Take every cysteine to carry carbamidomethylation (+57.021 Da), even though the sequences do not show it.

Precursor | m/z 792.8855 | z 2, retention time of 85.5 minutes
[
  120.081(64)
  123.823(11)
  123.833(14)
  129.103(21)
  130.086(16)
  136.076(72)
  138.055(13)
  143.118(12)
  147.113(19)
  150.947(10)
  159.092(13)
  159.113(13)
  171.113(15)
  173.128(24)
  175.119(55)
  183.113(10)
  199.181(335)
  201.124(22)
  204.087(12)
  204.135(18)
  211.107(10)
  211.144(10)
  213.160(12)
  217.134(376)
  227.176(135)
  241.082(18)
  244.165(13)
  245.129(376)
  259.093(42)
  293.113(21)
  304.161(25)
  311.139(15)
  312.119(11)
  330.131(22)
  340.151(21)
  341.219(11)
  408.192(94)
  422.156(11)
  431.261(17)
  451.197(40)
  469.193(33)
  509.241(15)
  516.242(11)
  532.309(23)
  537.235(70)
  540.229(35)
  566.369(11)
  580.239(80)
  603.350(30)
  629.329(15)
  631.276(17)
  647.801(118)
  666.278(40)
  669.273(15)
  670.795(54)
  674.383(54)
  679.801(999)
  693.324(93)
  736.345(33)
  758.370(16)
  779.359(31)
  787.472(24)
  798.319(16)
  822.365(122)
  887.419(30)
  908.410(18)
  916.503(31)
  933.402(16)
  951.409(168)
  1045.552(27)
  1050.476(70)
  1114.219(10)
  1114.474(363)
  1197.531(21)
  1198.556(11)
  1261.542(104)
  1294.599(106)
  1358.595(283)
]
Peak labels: 175.119 is y1; 304.161 is y2; 451.197 is y3; 580.239 is y4; 693.324 is y5; 822.365 is y6; 951.409 is y7; 1114.474 is y8; 1261.542 is y9; 631.276 is y9²⁺; 1358.595 is y10; 679.801 is y10²⁺; 736.345 is y11²⁺; 227.176 is b2; 516.242 is y4-CH4SO; 629.329 is y5-CH4SO; 758.370 is y6-CH4SO; 933.402 is y7-H2O; 1050.476 is y8-CH4SO; 1294.599 is y10-CH4SO; 647.801 is y10-CH4SO²⁺; 670.795 is y10-H2O²⁺; 199.181 is a2; 211.144 is internal IP; 217.134 is internal PF-CO; 241.082 is internal EE-H2O; 245.129 is internal PF; 259.093 is internal EE; 293.113 is internal YE; 311.139 is internal FY; 408.192 is internal PFY; 422.156 is internal YEE; 537.235 is internal PFYE; 666.278 is internal PFYEE; 779.359 is internal PFYEEL; 120.081 is immonium F; 136.076 is immonium Y
Candidate sequences:
1. IIPFYEELEM(+15.99)ER | confident
Modified residues: oxidation on M10
Chemical formula: C72H109N15O23S
Error: +1.5 ppm
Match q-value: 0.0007
From protein: Eukaryotic translation initiation factor 3 subunit A (WBGene00278182, A0A8R1UWG4)
Taxon: Pristionchus pacificus
Precursor neutral mass: 1583.756 Da

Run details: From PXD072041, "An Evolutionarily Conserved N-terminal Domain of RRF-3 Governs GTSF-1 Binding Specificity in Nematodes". The study covers Caenorhabditis briggsae and Pristionchus pacificus. Digest: trypsin. The mass spectrometer used was Q Exactive Plus, with HCD as the fragmentation method.